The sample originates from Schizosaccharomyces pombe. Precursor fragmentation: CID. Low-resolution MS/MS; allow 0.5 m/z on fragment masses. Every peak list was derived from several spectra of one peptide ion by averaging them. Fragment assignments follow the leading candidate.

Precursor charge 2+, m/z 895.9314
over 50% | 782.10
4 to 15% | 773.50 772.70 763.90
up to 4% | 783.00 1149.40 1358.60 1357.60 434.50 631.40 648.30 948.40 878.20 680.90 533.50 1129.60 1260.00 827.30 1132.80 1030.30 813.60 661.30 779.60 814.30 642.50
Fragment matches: y4 at 434.50 | y5 at 533.50 | y6 at 648.30 | y8 at 948.40 | y10 at 1149.40 | y14^2 at 782.10 | b12 at 1357.60 | y6-NH3 at 631.40 | y12-H2O^2 at 680.90 | y14-H2O^2 at 772.70 | b12 M+1 at 1358.60
Candidates, best first:
#1 LDPSTQSNYHDVSISK, probability 0.90
Modifications: none; Chemical formula: C76H119N21O29; Theoretical neutral mass: 1789.8483 Da; Backbone bonds with an ion: 6 of 15; Taxon: Schizosaccharomyces pombe